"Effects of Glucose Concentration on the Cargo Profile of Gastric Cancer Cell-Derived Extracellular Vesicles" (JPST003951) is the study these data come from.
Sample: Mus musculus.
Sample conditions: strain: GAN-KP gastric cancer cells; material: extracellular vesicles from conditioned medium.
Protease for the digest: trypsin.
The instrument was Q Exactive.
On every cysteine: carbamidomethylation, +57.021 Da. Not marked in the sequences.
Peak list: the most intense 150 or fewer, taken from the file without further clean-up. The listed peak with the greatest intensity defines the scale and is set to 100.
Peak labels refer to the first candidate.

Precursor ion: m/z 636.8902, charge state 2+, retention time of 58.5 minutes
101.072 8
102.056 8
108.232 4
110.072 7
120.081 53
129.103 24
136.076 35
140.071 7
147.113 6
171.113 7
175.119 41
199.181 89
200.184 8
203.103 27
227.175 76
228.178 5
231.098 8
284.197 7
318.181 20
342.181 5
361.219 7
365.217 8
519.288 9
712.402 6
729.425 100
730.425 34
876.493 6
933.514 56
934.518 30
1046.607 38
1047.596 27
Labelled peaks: 729.425 y7 | 199.181 a2 | 227.175 b2 | 933.514 y9 | 120.081 imm(F) | 175.119 y1 | 1046.607 y10 | 730.425 y7 13C | 934.518 y9 13C | 318.181 IGF internal | 519.288 y5 | 200.184 a2 13C | 365.217 y7++ | 284.197 LIG internal | 171.113 IG internal | 712.402 y7-NH3 | 876.493 y8 | 228.178 b2 13C
Putative peptide: ILIGFPLGSSLR
Reliability: 99%
Could also be: none
Modified residues: none; Formula: C60H101N15O15; Error: +4.5 ppm; From protein: Mucin-4 (Muc4, Q8JZM8); Protein positions: 2405-2416; Organism: Mus musculus; Measured neutral mass: 1271.766 Da; Order not fixed by the main ion series: P6-L7, G8-L11